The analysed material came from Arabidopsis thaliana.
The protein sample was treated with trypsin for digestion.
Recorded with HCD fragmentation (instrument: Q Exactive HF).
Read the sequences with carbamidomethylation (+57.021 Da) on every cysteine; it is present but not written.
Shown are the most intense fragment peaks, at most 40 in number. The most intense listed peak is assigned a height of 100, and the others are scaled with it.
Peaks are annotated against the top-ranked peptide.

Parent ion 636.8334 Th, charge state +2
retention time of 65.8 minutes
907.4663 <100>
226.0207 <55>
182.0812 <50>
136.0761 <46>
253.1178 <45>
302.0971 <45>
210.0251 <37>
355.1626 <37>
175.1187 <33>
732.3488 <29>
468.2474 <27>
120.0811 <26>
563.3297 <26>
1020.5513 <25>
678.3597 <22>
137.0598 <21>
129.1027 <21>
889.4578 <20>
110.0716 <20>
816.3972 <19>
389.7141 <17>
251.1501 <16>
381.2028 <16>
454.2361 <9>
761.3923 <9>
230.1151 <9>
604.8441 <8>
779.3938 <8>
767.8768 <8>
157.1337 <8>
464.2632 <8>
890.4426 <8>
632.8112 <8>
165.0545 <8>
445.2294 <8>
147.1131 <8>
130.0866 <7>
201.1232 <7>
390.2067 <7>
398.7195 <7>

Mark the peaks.
- 182.0812: y1
- 253.1178: y2
- 251.1501: b2
- 464.2632: b4
- 563.3297: b5
- 678.3597: b6
- 390.2067: b7^2
- 907.4663: b8
- 454.2361: b8^2
- 1020.5513: b9
- 761.3923: b7-H2O
- 381.2028: b7-H2O^2
- 889.4578: b8-H2O
- 890.4426: b8-NH3
- 445.2294: b8-H2O^2
- 230.1151: int TQ
- 110.0716: immonium H
- 136.0761: immonium Y

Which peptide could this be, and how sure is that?
LHNVVDTQIAY
Assignment confidence: 99%

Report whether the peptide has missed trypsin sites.
No, none.

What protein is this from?
3'-5' exonuclease domain-containing protein / K homology domain-containing protein / KH domain-containing protein (At2g25910, A0A654EXC5), residues 131 to 141; the same sequence is also encoded elsewhere (other genes: 1).

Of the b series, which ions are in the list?
b2, b4, b5, b6, b7, b8 and b9.